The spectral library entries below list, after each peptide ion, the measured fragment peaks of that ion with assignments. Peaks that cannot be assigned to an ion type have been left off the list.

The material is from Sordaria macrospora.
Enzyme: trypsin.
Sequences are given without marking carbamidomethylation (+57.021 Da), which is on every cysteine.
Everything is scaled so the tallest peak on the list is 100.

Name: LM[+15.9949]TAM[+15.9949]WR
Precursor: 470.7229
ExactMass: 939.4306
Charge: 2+
mz: [74.061, 86.097, 104.053, 159.091, 175.119, 197.129, 261.127, 298.176, 331.655, 361.198, 362.175, 382.180, 405.175, 414.177, 438.726, 444.234, 461.715, 508.234, 515.273, 579.273, 616.320, 662.306, 680.318, 763.353, 809.336, 827.350]
intensity: [9, 100, 2, 2, 16, 9, 17, 2, 6, 9, 2, 7, 8, 2, 12, 7, 2, 9, 13, 24, 65, 7, 57, 17, 2, 5]
ann: ["imm. T", "imm. L/I", "imm. M", "imm. W", "y1", "b2-64", "b2", "b3-64", "y5-18^2", "y2", "b3", "y6-64^2", "y6-18^2", "y6^2", "p-64^2", "y3-64", "p-18^2", "y3", "y4-64", "y4", "y5-64", "y5-18", "y5", "y6-64", "y6-18", "y6"]
Probability correct: 0.99

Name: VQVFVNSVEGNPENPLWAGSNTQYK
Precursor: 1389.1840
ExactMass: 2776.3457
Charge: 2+
mz: [211.108, 219.149, 228.134, 247.144, 283.140, 301.152, 310.175, 327.202, 341.145, 346.212, 361.187, 375.203, 420.224, 421.208, 438.238, 446.277, 448.218, 457.246, 474.271, 539.283, 545.344, 573.340, 636.303, 653.327, 670.363, 687.386, 740.359, 756.404, 757.393, 774.417, 779.365, 797.379, 850.408, 851.394, 855.477, 856.465, 868.416, 873.494, 985.506, 1002.511, 1037.474, 1054.496, 1156.572, 1167.570, 1173.594, 1246.602, 1247.611, 1264.628, 1361.648, 1378.682, 1507.697, 1513.710, 1587.755, 1604.772, 1718.820, 1719.813, 1775.848, 1776.837, 1886.848, 1904.875, 2003.955, 2090.973, 2187.977]
intensity: [4, 4, 38, 14, 3, 4, 9, 33, 5, 9, 4, 8, 3, 4, 5, 7, 3, 7, 23, 10, 4, 12, 3, 11, 6, 5, 11, 5, 12, 7, 4, 72, 5, 6, 4, 6, 94, 3, 3, 4, 8, 61, 7, 7, 6, 4, 9, 100, 3, 26, 4, 3, 9, 86, 5, 8, 11, 21, 5, 21, 7, 7, 3]
ann: ["b2-17", "int(VF-28)", "b2", "int(VF)", "int(VNS-18)", "int(VNS)", "y2", "b3", "int(NPE)", "int(VFV)", "int(FVN)", "int(QVF)", "y3-18", "y3-17", "y3", "a4", "int(FVNS)", "b4-17", "b4", "y4", "a5", "b5", "y5-17", "y5", "b6-17", "b6", "y6", "b7-18", "b7-17", "b7", "y7-18", "y7", "y8-18", "y8-17", "b8-18", "b8-17", "y8", "b8", "b9-17", "b9", "y9-17", "y9", "b11-17", "y10", "b11", "y11-18", "y11-17", "y11", "y12-17", "y12", "y13", "b14", "y14-17", "y14", "y15", "y15 M+1", "y16", "y16 M+1", "y17-18", "y17", "y18", "y19", "y20-17"]
Probability correct: 0.99